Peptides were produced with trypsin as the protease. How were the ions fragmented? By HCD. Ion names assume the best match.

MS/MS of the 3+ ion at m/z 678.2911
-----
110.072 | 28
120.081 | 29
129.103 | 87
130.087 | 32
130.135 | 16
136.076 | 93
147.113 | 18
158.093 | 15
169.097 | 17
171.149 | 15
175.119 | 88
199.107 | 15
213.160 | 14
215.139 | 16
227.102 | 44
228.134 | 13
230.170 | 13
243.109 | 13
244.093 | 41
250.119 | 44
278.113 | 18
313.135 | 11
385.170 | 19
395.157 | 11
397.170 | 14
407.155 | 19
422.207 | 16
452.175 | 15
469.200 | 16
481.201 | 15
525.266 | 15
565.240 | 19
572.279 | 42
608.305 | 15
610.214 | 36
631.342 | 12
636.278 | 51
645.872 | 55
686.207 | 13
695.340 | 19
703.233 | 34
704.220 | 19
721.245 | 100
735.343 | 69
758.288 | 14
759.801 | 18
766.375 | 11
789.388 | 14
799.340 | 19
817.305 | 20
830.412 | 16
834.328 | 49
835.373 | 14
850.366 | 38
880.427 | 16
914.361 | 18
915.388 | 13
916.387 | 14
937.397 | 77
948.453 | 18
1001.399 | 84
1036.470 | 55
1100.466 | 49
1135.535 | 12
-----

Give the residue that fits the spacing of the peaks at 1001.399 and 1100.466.
The residue matching the gap of 99.067 is valine (V), residue mass 99.068.

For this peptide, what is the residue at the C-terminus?
Residue: arginine (R).

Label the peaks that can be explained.
721.245 b6
136.076 imm Y
175.119 y1
1001.399 y8
937.397 y8-CH4SO
735.343 y6-CH4SO
1036.470 y9-CH4SO
636.278 y5
1100.466 y9
834.328 b7
572.279 y5-CH4SO
850.366 y7-CH4SO
703.233 b6-H2O
817.305 b7-NH3
565.240 y4
704.220 b6-NH3
799.340 y6
914.361 y7
158.093 y1-NH3
835.373 y14²⁺
916.387 b8-H2O 13C
915.388 b8-H2O
1135.535 y10-CH4SO

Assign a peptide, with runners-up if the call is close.
TDM[Oxidation]DNQIVVSDYAQM[Oxidation]DR
Confidence: near certain, 99%
Probable co-eluting peptide: GDKTNQGIPELNASSVGM[Oxidation]AK, 3+, precursor 678.34. Ions: y1 147.113, y4 422.207, y6 608.305, y7 695.340, y8 766.375